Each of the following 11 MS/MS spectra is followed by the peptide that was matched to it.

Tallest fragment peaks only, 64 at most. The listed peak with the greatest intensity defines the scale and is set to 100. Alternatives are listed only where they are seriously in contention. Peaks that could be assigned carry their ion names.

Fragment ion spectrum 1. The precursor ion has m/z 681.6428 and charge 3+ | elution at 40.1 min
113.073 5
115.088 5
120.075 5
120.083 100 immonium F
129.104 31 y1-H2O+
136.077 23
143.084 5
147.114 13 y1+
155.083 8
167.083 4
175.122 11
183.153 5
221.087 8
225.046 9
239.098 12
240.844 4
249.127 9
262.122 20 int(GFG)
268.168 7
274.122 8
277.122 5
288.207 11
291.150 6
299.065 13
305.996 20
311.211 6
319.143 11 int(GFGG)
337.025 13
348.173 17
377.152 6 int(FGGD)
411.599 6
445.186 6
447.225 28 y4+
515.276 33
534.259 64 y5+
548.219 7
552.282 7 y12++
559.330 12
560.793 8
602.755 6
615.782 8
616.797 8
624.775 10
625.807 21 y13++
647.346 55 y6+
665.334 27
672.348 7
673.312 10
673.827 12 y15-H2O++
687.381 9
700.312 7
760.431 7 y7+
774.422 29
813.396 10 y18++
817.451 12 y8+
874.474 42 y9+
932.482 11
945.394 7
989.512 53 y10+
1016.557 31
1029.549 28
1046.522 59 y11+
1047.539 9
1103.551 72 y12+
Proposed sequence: (+42.01)-GGFGGGFGGGFGGDGGLLSGNEK (99%)

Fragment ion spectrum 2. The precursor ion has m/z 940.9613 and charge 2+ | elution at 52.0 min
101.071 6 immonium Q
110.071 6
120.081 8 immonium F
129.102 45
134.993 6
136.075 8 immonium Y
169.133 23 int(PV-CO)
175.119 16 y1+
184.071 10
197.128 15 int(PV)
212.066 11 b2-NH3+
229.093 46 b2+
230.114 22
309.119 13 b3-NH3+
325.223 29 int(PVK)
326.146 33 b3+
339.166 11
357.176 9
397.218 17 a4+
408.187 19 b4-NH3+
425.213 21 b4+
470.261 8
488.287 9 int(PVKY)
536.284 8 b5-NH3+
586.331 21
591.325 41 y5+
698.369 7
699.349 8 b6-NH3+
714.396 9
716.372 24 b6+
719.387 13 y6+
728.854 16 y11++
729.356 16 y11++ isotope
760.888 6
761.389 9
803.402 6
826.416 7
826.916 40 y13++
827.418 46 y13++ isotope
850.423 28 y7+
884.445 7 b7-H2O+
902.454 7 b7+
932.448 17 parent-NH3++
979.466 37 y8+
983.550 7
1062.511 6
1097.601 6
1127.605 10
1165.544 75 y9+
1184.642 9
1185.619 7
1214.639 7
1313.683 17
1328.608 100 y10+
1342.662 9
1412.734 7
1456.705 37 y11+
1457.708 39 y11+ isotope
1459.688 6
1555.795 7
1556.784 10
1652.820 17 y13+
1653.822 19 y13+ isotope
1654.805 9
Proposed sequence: NNPVKYWEMQPATFR (99%)

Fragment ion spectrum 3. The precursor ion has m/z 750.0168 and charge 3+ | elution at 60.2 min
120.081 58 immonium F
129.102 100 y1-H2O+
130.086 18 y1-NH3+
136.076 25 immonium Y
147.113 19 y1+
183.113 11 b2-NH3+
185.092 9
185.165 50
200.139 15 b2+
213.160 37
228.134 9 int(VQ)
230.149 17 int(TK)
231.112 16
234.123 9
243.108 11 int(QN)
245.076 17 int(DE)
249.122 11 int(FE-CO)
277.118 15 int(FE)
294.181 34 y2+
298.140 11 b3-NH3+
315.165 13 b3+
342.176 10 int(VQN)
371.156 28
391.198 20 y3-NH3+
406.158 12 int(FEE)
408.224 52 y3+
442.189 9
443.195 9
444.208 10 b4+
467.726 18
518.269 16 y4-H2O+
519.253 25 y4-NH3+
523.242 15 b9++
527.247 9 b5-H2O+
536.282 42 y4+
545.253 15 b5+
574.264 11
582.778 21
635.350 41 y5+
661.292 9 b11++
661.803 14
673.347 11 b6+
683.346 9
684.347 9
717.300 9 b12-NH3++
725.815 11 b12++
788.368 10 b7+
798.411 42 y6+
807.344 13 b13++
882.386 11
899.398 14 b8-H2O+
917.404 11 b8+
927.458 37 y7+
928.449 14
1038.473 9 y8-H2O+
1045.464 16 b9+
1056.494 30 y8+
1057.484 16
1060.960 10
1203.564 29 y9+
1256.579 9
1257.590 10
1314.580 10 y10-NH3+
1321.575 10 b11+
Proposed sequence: KADETKDEQFEEYVQNFK (99%)

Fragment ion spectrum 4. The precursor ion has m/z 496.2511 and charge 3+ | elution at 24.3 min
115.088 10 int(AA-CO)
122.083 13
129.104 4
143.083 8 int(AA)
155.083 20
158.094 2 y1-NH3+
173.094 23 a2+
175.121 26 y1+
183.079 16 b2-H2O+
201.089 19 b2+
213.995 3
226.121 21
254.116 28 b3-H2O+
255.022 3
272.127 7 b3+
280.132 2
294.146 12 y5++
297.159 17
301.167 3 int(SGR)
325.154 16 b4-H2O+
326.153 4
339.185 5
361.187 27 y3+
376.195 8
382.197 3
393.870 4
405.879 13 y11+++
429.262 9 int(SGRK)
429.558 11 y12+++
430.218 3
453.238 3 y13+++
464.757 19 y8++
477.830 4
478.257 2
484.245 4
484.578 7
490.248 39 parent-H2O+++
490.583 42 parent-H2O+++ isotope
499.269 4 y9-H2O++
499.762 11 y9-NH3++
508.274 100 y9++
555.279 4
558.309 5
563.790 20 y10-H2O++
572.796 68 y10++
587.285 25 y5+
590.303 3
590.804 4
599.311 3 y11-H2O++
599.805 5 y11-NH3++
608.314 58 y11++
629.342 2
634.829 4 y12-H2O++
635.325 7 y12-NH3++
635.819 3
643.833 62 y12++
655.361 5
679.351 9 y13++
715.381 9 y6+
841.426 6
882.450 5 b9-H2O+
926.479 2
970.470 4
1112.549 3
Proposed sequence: EAAAESGRKPEGER (99%)

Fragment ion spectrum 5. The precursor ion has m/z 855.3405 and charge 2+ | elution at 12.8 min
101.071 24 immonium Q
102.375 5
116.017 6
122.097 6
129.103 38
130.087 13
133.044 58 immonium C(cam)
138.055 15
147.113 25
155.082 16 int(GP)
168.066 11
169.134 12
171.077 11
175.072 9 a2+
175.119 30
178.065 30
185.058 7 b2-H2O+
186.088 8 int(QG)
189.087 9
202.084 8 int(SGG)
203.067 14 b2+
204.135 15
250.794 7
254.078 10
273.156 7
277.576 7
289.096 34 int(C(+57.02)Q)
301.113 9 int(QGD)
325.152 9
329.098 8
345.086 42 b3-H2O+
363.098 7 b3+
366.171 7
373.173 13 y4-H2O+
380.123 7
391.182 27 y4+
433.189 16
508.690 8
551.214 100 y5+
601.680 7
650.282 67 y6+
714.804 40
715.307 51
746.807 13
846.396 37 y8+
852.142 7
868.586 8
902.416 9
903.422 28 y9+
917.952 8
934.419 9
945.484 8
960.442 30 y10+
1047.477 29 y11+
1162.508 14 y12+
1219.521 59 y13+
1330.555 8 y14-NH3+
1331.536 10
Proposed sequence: DSC(+57.02)QGDSGGPVVC(+57.02)N(+0.98)GSL (99%)

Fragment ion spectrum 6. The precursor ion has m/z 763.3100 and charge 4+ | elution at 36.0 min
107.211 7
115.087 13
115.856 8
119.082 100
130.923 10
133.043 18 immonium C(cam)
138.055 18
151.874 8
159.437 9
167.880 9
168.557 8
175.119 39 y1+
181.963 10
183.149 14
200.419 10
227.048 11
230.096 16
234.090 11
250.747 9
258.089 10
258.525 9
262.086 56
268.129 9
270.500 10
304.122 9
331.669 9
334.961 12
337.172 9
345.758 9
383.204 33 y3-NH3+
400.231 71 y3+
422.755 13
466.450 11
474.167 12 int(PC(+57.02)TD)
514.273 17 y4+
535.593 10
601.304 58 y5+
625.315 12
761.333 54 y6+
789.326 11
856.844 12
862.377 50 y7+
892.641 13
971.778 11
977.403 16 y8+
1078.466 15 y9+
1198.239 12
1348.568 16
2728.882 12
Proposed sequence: RTC(+57.02)PLNM(+15.99)QHQEC(+57.02)GSPC(+57.02)TDTC(+57.02)SNPQR (90%)

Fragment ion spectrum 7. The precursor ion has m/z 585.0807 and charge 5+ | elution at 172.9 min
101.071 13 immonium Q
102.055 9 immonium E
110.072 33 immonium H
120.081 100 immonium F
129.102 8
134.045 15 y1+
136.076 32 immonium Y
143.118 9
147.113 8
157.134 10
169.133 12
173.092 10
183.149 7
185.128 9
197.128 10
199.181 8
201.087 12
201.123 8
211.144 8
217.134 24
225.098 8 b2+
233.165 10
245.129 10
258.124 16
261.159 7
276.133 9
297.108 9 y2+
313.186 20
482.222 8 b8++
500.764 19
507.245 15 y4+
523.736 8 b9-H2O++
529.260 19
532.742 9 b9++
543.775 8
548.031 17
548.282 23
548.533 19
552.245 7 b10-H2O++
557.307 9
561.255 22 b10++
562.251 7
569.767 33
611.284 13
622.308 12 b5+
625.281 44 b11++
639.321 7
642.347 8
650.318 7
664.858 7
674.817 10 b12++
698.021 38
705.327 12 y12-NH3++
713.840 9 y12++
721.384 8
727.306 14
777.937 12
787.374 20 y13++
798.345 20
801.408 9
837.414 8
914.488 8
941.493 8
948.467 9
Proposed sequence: HSLFHPEDTGQVFQVSHSFPHPLYD (90%)

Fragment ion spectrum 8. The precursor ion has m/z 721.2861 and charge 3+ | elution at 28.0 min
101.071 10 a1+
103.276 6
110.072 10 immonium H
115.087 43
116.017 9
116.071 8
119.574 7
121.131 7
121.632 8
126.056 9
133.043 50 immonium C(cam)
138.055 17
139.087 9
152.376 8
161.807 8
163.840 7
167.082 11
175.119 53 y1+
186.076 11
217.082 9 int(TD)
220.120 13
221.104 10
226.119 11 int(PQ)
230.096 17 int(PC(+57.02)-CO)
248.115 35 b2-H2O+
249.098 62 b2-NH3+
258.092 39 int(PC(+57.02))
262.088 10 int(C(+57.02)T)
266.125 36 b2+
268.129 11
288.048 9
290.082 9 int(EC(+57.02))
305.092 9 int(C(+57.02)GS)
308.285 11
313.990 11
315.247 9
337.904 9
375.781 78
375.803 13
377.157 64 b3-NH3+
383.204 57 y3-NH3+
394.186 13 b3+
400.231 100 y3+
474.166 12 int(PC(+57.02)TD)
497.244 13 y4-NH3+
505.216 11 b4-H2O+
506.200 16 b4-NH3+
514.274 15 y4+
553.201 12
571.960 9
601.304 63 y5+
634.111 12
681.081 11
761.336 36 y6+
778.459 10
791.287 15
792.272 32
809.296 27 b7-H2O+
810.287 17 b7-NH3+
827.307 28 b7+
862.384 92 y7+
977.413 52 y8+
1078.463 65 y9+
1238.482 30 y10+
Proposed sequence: QHQEC(+57.02)GSPC(+57.02)TDTC(+57.02)SNPQR (99%)

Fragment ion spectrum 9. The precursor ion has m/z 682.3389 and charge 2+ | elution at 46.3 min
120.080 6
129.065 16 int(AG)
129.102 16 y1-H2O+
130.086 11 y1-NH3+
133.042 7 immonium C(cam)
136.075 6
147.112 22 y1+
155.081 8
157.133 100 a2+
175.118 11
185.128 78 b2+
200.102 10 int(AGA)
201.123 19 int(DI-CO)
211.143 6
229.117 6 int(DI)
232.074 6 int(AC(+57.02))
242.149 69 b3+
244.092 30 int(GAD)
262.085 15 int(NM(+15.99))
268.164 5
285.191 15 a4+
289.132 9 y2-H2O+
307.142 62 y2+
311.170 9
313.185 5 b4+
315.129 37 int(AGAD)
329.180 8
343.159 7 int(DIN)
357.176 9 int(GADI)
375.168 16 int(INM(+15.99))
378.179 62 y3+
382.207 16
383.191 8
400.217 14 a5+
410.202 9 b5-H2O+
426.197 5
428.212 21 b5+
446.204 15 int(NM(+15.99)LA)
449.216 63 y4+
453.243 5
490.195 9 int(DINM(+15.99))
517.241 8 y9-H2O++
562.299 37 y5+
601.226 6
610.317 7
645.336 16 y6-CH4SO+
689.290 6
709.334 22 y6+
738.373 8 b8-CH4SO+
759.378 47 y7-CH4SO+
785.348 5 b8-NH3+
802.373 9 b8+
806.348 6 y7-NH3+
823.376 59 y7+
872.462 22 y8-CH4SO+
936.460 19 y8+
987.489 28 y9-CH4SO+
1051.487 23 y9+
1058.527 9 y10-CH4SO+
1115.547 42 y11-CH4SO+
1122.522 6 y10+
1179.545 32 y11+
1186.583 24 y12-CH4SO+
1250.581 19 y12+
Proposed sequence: IAGADINM(+15.99)LAAC(+57.02)K (99%)

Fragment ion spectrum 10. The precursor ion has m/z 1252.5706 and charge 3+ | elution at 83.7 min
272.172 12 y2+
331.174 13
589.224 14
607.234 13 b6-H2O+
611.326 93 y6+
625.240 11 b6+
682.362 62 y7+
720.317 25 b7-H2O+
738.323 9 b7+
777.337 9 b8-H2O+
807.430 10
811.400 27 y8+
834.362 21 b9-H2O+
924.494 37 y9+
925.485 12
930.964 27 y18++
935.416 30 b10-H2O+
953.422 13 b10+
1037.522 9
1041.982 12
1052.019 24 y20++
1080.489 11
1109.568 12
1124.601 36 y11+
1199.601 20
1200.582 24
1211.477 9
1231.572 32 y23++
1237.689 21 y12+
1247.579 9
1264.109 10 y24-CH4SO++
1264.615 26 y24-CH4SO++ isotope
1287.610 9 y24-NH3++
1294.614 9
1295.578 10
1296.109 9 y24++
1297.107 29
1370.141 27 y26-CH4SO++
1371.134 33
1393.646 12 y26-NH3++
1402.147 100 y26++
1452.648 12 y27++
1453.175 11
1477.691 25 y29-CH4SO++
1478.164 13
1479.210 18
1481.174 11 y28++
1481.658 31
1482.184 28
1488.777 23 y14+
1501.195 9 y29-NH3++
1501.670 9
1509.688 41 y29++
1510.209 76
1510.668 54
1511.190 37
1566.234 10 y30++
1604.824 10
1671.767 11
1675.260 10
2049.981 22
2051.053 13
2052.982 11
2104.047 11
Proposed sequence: SASYSELGGTPDEPM(+15.99)DLEGAEDNHLSLLEAPGGQPR (90%)

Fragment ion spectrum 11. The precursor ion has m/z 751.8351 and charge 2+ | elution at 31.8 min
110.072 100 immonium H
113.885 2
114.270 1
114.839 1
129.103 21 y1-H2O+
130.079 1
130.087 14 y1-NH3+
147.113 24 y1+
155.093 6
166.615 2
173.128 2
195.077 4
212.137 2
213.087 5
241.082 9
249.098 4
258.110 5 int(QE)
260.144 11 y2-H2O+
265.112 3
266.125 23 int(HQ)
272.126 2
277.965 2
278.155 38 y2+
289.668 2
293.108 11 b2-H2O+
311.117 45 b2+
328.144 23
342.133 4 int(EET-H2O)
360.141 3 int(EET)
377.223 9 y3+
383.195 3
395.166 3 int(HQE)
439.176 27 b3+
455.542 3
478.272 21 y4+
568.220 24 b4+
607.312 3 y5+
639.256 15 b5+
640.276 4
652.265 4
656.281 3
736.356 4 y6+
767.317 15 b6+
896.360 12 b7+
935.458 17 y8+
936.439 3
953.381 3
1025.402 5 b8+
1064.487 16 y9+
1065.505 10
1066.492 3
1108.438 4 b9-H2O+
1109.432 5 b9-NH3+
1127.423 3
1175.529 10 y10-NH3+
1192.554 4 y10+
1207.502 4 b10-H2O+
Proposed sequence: (+42.01)-MHQEAQEETVMK (99%)

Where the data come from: The sample derives from Homo sapiens. Spectra were acquired by HCD fragmentation.